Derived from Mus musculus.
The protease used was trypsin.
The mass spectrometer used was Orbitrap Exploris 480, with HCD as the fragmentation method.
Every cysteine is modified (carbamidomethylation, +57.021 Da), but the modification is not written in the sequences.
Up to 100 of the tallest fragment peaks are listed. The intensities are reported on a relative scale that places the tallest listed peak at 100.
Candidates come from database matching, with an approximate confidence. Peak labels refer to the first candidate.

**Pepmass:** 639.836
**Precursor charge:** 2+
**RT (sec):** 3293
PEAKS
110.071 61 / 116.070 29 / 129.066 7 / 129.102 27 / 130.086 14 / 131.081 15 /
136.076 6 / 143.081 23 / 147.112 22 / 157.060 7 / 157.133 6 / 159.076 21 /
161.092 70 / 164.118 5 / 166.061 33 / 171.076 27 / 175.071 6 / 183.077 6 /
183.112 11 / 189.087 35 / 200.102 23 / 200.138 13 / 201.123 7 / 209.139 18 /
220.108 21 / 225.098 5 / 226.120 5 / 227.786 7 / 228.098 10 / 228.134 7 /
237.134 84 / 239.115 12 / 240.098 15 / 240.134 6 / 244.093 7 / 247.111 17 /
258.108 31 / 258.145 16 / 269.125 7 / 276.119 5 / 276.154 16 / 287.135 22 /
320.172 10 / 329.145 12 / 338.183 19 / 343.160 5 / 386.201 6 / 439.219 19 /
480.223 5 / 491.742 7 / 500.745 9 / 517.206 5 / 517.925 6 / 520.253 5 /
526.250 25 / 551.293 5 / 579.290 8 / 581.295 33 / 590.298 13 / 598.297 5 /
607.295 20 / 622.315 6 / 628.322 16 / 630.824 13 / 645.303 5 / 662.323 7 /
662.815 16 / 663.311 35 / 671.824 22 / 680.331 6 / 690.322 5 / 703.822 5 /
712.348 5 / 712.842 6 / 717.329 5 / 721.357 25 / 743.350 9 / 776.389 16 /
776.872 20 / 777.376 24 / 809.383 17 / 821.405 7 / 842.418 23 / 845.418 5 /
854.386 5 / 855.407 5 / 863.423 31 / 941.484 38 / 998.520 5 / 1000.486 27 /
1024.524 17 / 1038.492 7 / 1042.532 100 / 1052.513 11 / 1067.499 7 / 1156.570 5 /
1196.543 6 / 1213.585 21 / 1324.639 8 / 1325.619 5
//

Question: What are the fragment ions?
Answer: 247.111 [y(2) +PM], 628.322 [y(5) +RPQ], 743.350 [y(6) +D], 842.418 [y(7) +V], 941.484 [y(8) +V], 1042.532 [y(9) +T], 590.298 [y(10)(2+) +H], 237.134 [b(2) +VH], 338.183 [b(3) +T], 1024.524 [y(9)-H2O], 581.295 [y(10)-H2O(2+)], 320.172 [b(3)-H2O], 209.139 [a(2)], 630.824 [precursor-H2O(2+)], 110.071 [immonium H]

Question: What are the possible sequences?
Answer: VHTVVDRPQPM
ID confidence: very strong

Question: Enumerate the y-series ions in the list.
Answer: y2, y5, y6, y7, y8, y9 and y10.